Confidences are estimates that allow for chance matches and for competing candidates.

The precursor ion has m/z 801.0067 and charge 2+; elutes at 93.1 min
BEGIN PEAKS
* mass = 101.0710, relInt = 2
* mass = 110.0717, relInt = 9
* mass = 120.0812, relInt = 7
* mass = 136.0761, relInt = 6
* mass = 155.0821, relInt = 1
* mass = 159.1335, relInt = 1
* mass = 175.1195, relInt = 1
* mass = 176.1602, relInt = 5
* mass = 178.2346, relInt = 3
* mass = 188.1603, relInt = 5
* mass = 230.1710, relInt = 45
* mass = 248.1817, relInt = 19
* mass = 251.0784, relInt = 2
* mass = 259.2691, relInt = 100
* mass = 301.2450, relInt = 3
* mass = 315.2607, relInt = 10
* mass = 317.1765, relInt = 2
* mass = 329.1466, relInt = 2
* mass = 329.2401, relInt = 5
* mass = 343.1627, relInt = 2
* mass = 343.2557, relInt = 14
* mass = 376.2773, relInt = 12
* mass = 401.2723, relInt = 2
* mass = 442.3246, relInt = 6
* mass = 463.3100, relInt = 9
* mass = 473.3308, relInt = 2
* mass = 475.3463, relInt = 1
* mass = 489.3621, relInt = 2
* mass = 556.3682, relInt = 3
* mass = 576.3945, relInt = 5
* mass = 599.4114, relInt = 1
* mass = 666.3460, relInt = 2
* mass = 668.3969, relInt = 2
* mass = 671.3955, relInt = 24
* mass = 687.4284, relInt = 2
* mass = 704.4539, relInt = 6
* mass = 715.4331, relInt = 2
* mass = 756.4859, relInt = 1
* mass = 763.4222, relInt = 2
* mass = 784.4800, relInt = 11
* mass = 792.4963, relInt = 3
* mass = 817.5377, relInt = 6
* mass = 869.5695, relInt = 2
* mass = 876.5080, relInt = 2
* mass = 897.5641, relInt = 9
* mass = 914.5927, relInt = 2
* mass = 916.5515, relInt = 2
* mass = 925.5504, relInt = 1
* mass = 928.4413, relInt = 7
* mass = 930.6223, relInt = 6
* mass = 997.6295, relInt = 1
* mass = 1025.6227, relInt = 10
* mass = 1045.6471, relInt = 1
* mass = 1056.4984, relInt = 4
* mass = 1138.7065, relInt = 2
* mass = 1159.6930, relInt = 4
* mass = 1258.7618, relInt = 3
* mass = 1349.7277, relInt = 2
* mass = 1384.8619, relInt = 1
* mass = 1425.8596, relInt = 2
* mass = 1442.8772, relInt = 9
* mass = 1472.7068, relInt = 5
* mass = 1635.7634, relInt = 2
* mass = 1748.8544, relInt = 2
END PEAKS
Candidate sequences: {"[+229.1629]-LVNDLLQLSK[+229.1629]": "near certain, 99%"}
Molecular formula: C67[13C]8H131N15[15N]2O20 | Error: +1.4 ppm | Intensity explained: 47% | Bond coverage: 9 of 9 | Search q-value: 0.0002 | Source protein: Sensor histidine kinase WalK (walK, Q45614)
Fragment assignments:
376.28	y1
463.31	y2
576.39	y3
704.45	y4
817.54	y5
930.62	y6
1045.65	y7
1159.69	y8
1258.76	y9
343.26	b1
442.32	b2
556.37	b3
671.40	b4
784.48	b5
897.56	b6
1025.62	b7
1138.71	b8
687.43	y4-NH3
315.26	a1
756.49	a5
869.57	a6
997.63	a7
792.50	precursor-NH3 2+
329.15	int VND
343.16	int NDL
101.07	immonium Q
230.17	tag ion

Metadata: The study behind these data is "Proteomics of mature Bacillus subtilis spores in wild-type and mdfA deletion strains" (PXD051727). The sample was taken from Bacillus subtilis PY79. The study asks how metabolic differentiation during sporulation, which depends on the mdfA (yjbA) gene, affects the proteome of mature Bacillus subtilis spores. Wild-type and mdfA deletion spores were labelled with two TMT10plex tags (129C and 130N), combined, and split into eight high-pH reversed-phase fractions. The sample: strain: PY79; material: mature spores; extract: high pH reversed-phase peptide fraction; fraction: 7. The enzyme used for digestion was trypsin. These spectra were measured on Orbitrap Fusion.